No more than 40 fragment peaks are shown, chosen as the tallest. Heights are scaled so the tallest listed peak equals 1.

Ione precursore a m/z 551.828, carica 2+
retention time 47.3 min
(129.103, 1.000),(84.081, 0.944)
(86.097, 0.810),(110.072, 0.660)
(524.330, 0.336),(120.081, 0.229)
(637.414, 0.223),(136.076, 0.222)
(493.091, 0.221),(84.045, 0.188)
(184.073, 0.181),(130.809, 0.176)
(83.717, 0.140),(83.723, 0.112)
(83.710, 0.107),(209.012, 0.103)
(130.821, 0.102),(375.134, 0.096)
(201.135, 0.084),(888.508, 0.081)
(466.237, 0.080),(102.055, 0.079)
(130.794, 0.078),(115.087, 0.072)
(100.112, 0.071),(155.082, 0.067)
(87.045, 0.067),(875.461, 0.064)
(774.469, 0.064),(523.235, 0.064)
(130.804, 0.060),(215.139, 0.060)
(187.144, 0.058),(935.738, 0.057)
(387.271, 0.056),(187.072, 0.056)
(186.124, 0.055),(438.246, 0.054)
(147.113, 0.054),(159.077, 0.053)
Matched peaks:
* 86.097 = L/I immonium
* 110.072 = H immonium
* 187.144 = a2+
* 215.139 = b2+
* 387.271 = y3+
* 438.246 = a4+
* 466.237 = b4+
* 524.330 = y4+
* 637.414 = y5+
* 774.469 = y6+
* 888.508 = y7+
Call: ITNHIHVRI (0.99)
Molecular formula: C49H83N17O12
Theoretical neutral mass: 1101.6407 Da
Explained intensity: 34%
Backbone bonds with an ion: 5 of 8
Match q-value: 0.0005
Protein: DNA replication licensing factor MCM2 (MCM2, P49736)
Location: 277-285
Species: Homo sapiens
Neutral mass: 1101.641 Da
Order not fixed by the main ion series: I1-T2, V7-I9

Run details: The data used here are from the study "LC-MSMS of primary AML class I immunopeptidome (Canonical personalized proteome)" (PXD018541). Organism: Homo sapiens. Experimental condition: material: leukemic blasts; clinical group: acute myeloid leukemia; extract: MHC class I peptides. Digestion protocol: none (no protease). The data come from Q Exactive HF.